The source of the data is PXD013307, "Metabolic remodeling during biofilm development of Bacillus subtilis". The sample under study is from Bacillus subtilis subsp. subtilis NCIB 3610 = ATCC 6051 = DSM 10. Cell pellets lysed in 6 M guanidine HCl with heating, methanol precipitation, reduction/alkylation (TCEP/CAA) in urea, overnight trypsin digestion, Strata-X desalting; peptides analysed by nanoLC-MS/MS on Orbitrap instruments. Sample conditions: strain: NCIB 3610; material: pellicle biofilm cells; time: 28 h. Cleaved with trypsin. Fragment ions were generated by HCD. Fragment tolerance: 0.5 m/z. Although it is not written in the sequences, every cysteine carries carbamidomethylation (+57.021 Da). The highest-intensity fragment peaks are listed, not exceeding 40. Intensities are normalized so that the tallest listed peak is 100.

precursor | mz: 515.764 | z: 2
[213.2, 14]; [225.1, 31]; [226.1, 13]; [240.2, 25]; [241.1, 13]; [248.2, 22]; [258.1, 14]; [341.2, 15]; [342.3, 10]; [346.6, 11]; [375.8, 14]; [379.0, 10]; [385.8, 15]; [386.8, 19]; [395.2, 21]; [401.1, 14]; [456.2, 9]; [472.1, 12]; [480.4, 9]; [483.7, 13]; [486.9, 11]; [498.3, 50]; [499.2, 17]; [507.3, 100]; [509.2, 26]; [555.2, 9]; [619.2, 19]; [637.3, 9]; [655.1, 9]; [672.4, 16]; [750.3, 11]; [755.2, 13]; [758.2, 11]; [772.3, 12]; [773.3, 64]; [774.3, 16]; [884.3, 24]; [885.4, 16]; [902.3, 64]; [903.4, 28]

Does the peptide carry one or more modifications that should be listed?
Negative.

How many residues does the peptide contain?
The peptide is 8 residues long.

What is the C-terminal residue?
Lysine, i.e. K.

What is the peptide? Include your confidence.
KETYNFTK
Certainty: 99%

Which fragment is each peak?
902.3 is y7, 773.3 is y6, 903.4 is y7 isotope, 509.2 is y4, 884.3 is b7, 248.2 is y2, 395.2 is y3, 619.2 is b5-NH3, 774.3 is y6 isotope, 672.4 is y5, 258.1 is b2

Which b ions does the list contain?
b2 and b7.

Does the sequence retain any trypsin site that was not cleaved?
1 altogether: after K1.

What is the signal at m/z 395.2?
The identity of the m/z 395.2 peak is y3: the last 3 residues (FTK), charge 1+.

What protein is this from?
Probable amino-acid-binding protein YxeM (yxeM, P54952), residues 106 to 113.